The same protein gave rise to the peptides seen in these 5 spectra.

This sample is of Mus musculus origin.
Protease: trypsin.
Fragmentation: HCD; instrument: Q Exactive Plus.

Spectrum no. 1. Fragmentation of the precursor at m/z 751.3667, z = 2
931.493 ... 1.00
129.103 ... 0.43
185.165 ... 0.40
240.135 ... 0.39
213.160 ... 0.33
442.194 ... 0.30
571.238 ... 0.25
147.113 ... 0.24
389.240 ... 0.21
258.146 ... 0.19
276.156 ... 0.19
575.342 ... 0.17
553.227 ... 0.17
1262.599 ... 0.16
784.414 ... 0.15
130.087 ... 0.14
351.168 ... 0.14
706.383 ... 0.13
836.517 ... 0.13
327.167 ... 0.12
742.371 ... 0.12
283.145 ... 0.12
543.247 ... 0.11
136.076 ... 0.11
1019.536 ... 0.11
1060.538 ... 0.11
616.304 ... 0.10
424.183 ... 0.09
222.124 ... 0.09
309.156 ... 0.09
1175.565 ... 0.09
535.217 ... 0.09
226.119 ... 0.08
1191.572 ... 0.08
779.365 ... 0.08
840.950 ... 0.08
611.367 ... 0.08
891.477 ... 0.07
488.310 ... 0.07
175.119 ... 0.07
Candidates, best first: {"(-17.03)-QKSDEPQMSVLEK": "very strong, 99%"}
Ions assigned:
- y8, 931.493
- y1-H2O, 129.103
- int. VL-CO, 185.165
- b2, 240.135
- int. VL, 213.160
- b4, 442.194
- b5, 571.238
- y1, 147.113
- y3, 389.240
- y2-H2O, 258.146
- y2, 276.156
- y5, 575.342
- b5-H2O, 553.227
- y11, 1262.599
- y1-NH3, 130.087
- y6, 706.383
- b3, 327.167
- y9, 1060.538
- b4-H2O, 424.183
- b2-H2O, 222.124
- b3-H2O, 309.156
- y10, 1175.565
- int. PQ, 226.119
- y4, 488.310

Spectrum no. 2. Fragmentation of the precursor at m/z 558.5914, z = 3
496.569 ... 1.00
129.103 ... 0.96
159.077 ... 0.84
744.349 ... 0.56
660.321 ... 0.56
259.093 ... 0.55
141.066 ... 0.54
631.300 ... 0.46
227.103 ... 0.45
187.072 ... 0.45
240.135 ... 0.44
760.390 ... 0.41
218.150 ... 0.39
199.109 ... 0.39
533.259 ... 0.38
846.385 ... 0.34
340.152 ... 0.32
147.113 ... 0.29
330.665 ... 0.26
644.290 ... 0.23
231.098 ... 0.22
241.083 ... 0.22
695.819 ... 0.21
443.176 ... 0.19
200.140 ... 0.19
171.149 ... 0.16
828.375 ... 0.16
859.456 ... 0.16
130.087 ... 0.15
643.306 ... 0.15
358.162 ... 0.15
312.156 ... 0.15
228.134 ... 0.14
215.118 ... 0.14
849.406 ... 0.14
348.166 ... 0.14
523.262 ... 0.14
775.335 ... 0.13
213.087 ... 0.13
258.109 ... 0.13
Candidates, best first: {"GEPESEAKGEPESEAK": "very strong, 99%"}
Ions assigned:
- y14³⁺, 496.569
- y1-H2O, 129.103
- a2, 159.077
- y14²⁺, 744.349
- y6, 660.321
- y12²⁺, 631.300
- b2, 187.072
- y2, 218.150
- y8, 846.385
- y1, 147.113
- y6²⁺, 330.665
- y13²⁺, 695.819
- int. EPES, 443.176
- y2-H2O, 200.140
- b8, 828.375
- y1-NH3, 130.087
- y10²⁺, 523.262
Likely co-fragmented peptide: EEVVQKEQE, 2+, precursor 559.27. Ions: b2 259.093, b3 358.162, y4 533.259, y6 760.390, y7 859.456

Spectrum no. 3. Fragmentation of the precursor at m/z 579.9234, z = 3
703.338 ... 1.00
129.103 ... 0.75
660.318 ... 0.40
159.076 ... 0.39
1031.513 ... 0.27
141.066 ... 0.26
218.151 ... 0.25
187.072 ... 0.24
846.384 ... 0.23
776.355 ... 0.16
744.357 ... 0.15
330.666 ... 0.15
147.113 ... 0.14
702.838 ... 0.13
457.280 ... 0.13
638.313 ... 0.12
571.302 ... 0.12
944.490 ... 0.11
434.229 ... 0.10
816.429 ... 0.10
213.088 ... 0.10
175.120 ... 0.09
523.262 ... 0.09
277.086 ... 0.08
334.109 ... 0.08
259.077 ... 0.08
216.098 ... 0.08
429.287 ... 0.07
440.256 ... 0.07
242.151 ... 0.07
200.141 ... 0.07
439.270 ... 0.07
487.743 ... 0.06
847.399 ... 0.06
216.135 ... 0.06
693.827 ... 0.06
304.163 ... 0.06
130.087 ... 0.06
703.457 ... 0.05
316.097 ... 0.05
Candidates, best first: {"GEM(+15.99)ETEAKGEPESEAK": "very strong, 99%"}
Ions assigned:
- y1-H2O, 129.103
- y6, 660.318
- a2, 159.076
- y2, 218.151
- b2, 187.072
- y8, 846.384
- y14²⁺, 776.355
- y6²⁺, 330.666
- y1, 147.113
- y13²⁺, 702.838
- y12²⁺, 638.313
- y4, 434.229
- y10²⁺, 523.262
- int. EM(+15.99), 277.086
- b3, 334.109
- int. EM(+15.99)-H2O, 259.077
- y2-H2O, 200.141
- y9²⁺, 487.743
- y13-H2O²⁺, 693.827
- y1-NH3, 130.087
- b3-H2O, 316.097
Likely co-fragmented peptide: KSQLPGSESAR, 2+, precursor 580.31. Ions: y1 175.120, b2 216.135, b4 457.280, y7 703.338, y8 816.429, y9 944.490, y10 1031.513

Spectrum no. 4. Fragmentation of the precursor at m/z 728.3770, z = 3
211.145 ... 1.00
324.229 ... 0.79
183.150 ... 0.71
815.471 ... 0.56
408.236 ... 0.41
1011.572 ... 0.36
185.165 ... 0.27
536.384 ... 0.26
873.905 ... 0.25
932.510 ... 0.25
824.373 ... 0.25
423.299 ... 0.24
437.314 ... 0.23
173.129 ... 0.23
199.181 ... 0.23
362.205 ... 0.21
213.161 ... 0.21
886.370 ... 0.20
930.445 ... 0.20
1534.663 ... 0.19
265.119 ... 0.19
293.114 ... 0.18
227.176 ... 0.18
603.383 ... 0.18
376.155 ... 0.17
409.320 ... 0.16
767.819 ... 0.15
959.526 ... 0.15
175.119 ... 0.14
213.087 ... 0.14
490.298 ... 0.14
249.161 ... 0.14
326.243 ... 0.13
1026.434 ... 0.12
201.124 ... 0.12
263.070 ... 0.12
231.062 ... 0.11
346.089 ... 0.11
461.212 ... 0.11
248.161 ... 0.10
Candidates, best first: {"LPLIVIDDDDDGSPDLKNTK": "very strong, 99%"}
Ions assigned:
- b2, 211.145
- b3, 324.229
- a2, 183.150
- y7, 815.471
- y7²⁺, 408.236
- int. IV-CO, 185.165
- b5, 536.384
- y16²⁺, 873.905
- y15²⁺, 824.373
- int. PLIV, 423.299
- b4, 437.314
- int. LI-CO, 199.181
- y3, 362.205
- int. IV, 213.161
- y17²⁺, 930.445
- y14, 1534.663
- int. LI, 227.176
- y5, 603.383
- a4, 409.320
- y9, 959.526
- int. PD, 213.087
- y4, 490.298
- int. LIV, 326.243
- int. DD, 231.062
- int. DDD, 346.089
- y2, 248.161

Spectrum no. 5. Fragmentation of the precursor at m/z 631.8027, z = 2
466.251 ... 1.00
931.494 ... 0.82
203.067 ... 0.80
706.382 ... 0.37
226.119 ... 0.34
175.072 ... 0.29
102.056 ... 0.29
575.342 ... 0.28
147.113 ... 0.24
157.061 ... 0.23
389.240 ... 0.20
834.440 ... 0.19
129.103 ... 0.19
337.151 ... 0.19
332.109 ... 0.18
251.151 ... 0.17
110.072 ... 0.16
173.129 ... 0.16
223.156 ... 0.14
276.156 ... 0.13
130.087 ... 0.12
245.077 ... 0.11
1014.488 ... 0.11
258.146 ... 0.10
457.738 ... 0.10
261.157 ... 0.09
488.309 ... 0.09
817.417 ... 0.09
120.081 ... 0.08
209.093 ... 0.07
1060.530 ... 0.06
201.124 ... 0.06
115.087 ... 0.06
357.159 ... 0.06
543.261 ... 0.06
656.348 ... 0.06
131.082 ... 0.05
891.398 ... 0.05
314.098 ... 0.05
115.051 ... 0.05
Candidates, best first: {"SDEPQMSVLEK": "very strong, 99%"}
Ions assigned:
- y8²⁺, 466.251
- y8, 931.494
- b2, 203.067
- y6, 706.382
- int. PQ, 226.119
- a2, 175.072
- imm. E, 102.056
- y5, 575.342
- y1, 147.113
- y3, 389.240
- y7, 834.440
- y1-H2O, 129.103
- b3, 332.109
- y2, 276.156
- y1-NH3, 130.087
- int. DE, 245.077
- y2-H2O, 258.146
- y8-NH3²⁺, 457.738
- y4, 488.309
- y7-NH3, 817.417
- y9, 1060.530
- int. PQM, 357.159
- int. PQMSV, 543.261
- int. PQMSVL, 656.348
- b3-H2O, 314.098

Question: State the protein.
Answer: Germ cell nuclear acidic protein (Gcna, A0A1D9BZF0).

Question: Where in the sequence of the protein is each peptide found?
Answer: LPLIVIDDDDDGSPDLKNTK (106-125), QKSDEPQMSVLEK (126-138), SDEPQMSVLEK (128-138), GEPESEAKGEPESEAK (175-190), GEMETEAKGEPESEAK (247-262).

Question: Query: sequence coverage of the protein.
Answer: 65 of 507 residues covered (13%).